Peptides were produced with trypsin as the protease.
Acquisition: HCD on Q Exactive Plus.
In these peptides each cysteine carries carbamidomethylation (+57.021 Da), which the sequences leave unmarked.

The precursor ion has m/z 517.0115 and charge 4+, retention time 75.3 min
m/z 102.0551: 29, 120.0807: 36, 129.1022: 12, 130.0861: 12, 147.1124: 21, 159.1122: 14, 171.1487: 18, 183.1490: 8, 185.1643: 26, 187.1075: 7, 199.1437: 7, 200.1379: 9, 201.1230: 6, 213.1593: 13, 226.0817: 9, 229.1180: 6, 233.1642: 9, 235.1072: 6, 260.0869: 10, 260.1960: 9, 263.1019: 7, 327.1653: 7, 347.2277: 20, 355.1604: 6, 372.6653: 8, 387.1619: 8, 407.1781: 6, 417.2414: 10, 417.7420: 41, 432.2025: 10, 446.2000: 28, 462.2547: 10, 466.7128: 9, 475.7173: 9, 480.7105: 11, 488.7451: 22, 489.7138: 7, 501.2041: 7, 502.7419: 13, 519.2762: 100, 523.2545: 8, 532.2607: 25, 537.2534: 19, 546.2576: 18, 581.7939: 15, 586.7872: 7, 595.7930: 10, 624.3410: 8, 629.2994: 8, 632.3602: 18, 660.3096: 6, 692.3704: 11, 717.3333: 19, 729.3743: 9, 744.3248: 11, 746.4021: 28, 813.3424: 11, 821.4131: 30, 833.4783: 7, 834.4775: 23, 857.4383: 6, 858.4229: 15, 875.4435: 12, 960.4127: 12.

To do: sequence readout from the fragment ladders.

The precursor appears at m/z 517.0115 with charge 4+; its neutral mass is 2064.017 Da.

Here is the y series, read from the C-terminus and starting from water plus a proton (19.018):
y1 147.1124: +128.0946 = K
y2 260.1960: +113.0836 = L/I
y3 347.2277: +87.0317 = S
y4 462.2547: +115.0270 = D
y5 519.2762: +57.0215 = G
y6 632.3602: +113.0840 = L/I
y7 746.4021: +114.0419 = N
y8 875.4435: +129.0414 = E
Gap between the last y ion and the whole peptide (MH+): 1189.58 = a stretch that the mass alone does not identify

Reading from the N-terminal end, the b series starts at a proton (1.007):
b 387.1619: +386.1546 = a stretch that the mass alone does not identify
b 501.2041: +114.0422 = maybe N, or G + G
b 629.2994: +128.0953 = K
b 744.3248: +115.0254 = D

From b 744.3248, y 875.4435 and the neutral mass: 446.26 = a stretch that the mass alone does not identify

Reading, N- to C-terminus: [gap 386.1546][gap 114.0422]KD[gap 446.26]ENLGDSLK (unresolved stretches are given as masses). Any L could be I.

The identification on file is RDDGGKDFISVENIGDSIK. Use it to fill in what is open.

386.1546: RDD, 386.155 by calculation
114.0422: GG, 114.043 by calculation
446.26: FISV, 446.253 by calculation
Total: 2064.012 Da calculated, 2064.017 Da from the precursor.

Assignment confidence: firm
Fragment matches:
y1	147.11
y2	260.20
y3	347.23
y4	462.25
y5	519.28
y6	632.36
y7	746.40
y8	875.44
b3	387.16
b5	501.20
b6	629.30
b7	744.32
b7^2	372.67
b8^2	446.20
b9^2	502.74
b10^2	546.26
b11^2	595.79
b12^2	660.31
b13^2	717.33
y1-18	129.10
y1-17	130.09
y7-17	729.37
y8-18	857.44
y8-17	858.42
b10-18^2	537.25
b11-18^2	586.79
int. SV-28	159.11
int. SV	187.11
int. IS	201.12
int. VE	229.12
int. DF-28	235.11
int. GDS	260.09
int. DF	263.10
imm E	102.06
imm F	120.08